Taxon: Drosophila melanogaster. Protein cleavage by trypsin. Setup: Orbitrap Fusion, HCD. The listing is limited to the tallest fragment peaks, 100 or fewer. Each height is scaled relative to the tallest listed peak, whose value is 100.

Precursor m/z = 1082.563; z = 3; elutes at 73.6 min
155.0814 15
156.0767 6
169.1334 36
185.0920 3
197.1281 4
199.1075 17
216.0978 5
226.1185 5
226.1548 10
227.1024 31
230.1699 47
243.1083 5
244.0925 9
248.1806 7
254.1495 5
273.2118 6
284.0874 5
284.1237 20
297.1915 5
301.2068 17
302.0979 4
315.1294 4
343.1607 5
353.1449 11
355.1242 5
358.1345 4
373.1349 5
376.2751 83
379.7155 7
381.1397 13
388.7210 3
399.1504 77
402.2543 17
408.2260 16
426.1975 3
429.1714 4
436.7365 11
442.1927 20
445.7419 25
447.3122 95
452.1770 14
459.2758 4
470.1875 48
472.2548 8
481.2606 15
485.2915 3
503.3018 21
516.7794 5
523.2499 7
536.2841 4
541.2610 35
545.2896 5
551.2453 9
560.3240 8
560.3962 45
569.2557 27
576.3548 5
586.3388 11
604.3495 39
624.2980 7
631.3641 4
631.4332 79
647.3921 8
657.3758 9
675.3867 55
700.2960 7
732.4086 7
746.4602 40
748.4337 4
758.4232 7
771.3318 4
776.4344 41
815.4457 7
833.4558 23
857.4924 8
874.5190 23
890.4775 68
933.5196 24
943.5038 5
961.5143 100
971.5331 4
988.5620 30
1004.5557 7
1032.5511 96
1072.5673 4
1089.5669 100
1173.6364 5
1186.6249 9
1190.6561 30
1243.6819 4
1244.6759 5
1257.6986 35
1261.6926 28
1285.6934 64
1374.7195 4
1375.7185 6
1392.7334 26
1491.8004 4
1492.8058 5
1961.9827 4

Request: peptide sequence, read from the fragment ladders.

The precursor's neutral mass is 3244.667 Da, given m/z 1082.563 and charge 3+.

y-ion ladder, read starting at the C-terminus, from H2O plus a proton (19.018):
y1 376.2751: +357.2573 = K(+229.16)
y2 447.3122: +71.0371 = A
y3 560.3962: +113.0840 = L/I
y4 631.4332: +71.0370 = A
y5 746.4602: +115.0270 = D
y6 874.5190: +128.0588 = Q
y7 988.5620: +114.0430 = N
y9 1190.6561: +202.0941 = possibly A + M, or C + V, or T + T (order not shown)
y10 1261.6926: +71.0365 = A
y11 1392.7334: +131.0408 = M
y12 1491.8004: +99.0670 = V
From: last y ion; to: whole peptide (MH+); difference: 1753.87 = unidentified residues

Starting from a proton (1.007), the b series reads from the N-terminus:
b1 301.2068: +300.1995 = A with the terminal +229.16
b2 402.2543: +101.0475 = T
b3 503.3018: +101.0475 = T
b4 604.3495: +101.0477 = T
b5 675.3867: +71.0372 = A
b6 776.4344: +101.0477 = T
b7 833.4558: +57.0214 = G
b8 890.4775: +57.0217 = G
b9 961.5143: +71.0368 = A
b10 1032.5511: +71.0368 = A
b11 1089.5669: +57.0158 = G
b12 1186.6249: +97.0580 = P
b13 1285.6934: +99.0685 = V

Across the two ladders, b 1285.6934 to the complement of y 1491.8004: 469.19 = unidentified residues

These steps get as far as (+229.16)-ATTTATGGAAGPV<gap 469.19>VMA<gap 202.0941>NQDALAK(+229.16), leaving the gaps open. L stands for leucine or isoleucine, which have the same mass.

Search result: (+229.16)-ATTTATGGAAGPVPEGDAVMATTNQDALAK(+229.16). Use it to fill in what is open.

469.19: PEGDA, 469.181 by calculation
202.0941: TT, 202.095 by calculation
The whole peptide comes to 3244.665 Da, against 3244.667 measured.

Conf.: confident, 99%
Peaks accounted for: y1 = 376.2751; y2 = 447.3122; y3 = 560.3962; y4 = 631.4332; y5 = 746.4602; y6 = 874.5190; y7 = 988.5620; y9 = 1190.6561; y10 = 1261.6926; y11 = 1392.7334; y12 = 1491.8004; b1 = 301.2068; b2 = 402.2543; b3 = 503.3018; b4 = 604.3495; b5 = 675.3867; b6 = 776.4344; b7 = 833.4558; b8 = 890.4775; b9 = 961.5143; b10 = 1032.5511; b11 = 1089.5669; b12 = 1186.6249; b13 = 1285.6934; y6-NH3 = 857.4924; y7-NH3 = 971.5331; y9-NH3 = 1173.6364; y10-H2O = 1243.6819; y10-NH3 = 1244.6759; y11-H2O = 1374.7195; y11-NH3 = 1375.7185; b3-H2O = 485.2915; b4-H2O = 586.3388; b5-H2O = 657.3758; b6-H2O = 758.4232; b7-H2O = 815.4457; b9-H2O = 943.5038; a1 = 273.2118; a4 = 576.3548; a5 = 647.3921; a9 = 933.5196; a10 = 1004.5557; a13 = 1257.6986; internal GP = 155.0814; internal PV-CO = 169.1334; internal PV = 197.1281; internal PE-CO = 199.1075; internal TN = 216.0978; internal AGP = 226.1185; internal PE = 227.1024; internal NQ = 243.1083; internal QD = 244.0925; internal GPV = 254.1495; internal EGD-H2O = 284.0874; internal PEG = 284.1237; internal EGD = 302.0979; internal QDA = 315.1294; internal GDAV = 343.1607; internal NQD = 358.1345; internal EGDA = 373.1349; internal PEGD = 399.1504; internal NQDA = 429.1714; internal PEGDA = 470.1875; internal PEGDAV = 569.2557; cleaved tag = 230.1699; y12 13C = 1492.8058